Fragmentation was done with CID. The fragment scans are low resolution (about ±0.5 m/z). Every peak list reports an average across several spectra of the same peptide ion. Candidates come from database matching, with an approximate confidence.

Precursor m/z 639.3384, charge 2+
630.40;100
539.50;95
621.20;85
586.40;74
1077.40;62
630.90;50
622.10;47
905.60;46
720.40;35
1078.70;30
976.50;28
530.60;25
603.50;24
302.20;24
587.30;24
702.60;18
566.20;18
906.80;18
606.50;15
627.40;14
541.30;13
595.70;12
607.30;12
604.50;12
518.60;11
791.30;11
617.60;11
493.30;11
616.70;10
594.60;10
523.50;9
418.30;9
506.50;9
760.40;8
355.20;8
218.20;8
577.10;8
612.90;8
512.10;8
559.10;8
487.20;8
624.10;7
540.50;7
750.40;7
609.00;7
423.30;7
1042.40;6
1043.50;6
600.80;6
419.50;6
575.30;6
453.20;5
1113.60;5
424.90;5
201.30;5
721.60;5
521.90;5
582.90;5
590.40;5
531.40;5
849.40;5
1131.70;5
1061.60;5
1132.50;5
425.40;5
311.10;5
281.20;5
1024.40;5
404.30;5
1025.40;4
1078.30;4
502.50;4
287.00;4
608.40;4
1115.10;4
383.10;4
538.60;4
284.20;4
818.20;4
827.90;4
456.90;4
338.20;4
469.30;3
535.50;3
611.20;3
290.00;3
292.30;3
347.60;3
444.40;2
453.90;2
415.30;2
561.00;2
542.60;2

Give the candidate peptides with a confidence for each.
1. TVTANANSTTVAK [0.99]

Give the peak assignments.
630.40 precursor-H2O 2+; 539.50 y11 2+; 1077.40 y11; 905.60 y9; 720.40 y7; 976.50 y10; 302.20 b3; 606.50 y6; 541.30 b6-NH3; 791.30 y8; 418.30 y4; 355.20 b4-H2O; 218.20 y2; 487.20 b5; 1113.60 b12-H2O; 721.60 y7 iso1; 1131.70 b12; 1078.30 y11 iso1; 284.20 b3-H2O; 469.30 b5-H2O

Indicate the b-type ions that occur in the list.
b3, b5 and b12.

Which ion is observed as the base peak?
The identity of the m/z 630.40 peak is precursor-H2O 2+: the whole peptide after loss of water.

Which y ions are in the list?
y2, y4, y6, y7, y8, y9, y10 and y11.